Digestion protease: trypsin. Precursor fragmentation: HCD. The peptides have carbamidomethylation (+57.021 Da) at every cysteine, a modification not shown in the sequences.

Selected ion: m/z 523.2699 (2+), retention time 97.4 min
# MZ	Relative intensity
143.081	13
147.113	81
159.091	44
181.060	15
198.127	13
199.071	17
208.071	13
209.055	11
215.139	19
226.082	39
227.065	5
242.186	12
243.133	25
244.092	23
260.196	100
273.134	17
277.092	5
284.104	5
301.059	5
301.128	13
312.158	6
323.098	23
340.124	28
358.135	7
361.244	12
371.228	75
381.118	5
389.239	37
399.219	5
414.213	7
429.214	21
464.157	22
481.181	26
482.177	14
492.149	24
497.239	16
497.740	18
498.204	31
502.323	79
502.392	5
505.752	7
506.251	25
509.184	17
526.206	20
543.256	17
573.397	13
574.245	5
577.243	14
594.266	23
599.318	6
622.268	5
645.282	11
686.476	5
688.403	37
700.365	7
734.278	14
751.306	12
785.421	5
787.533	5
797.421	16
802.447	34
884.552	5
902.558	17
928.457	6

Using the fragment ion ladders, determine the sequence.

The precursor sits at m/z 523.2699 with charge 2+, so the neutral mass is 1044.525 Da.

y ions in order from the C-terminus, measured from water plus a proton (19.018):
y1 147.113: +128.095 = K
y2 260.196: +113.083 = L/I
y3 389.239: +129.043 = E
y4 502.323: +113.084 = L/I
y5 688.403: +186.080 = W
y6 802.447: +114.044 = N
MH+ minus the last y ion: 243.09 = a mass that would fit D + Q, or E + N, or G + W

Take a proton (1.007) as the start and read the b series from the N-terminus:
b2 244.092: +243.085 = a mass that would fit D + Q, or E + N, or G + W
b3 358.135: +114.043 = N

What the steps support is [gap 243.085]NWLELK; they leave the rest open. Mass does not tell L from I, so L stands for either.

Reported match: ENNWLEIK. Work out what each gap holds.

- EN: calculated 243.086, observed 243.085
Peptide mass: 1044.524 Da (calculated).

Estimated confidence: confident
Fragment matches: 147.113 = y1, 159.091 = imm W, 215.139 = LE-CO internal, 226.082 = b2-H2O, 227.065 = b2-NH3, 242.186 = y2-H2O, 243.133 = LE internal, 244.092 = b2, 260.196 = y2, 273.134 = NW-CO internal, 301.128 = NW internal, 340.124 = b3-H2O, 358.135 = b3, 371.228 = y3-H2O, 389.239 = y3, 414.213 = NWL internal, 429.214 = WLE internal, 502.323 = y4, 526.206 = b4-H2O, 543.256 = NWLE internal, 688.403 = y5, 785.421 = y6-NH3, 802.447 = y6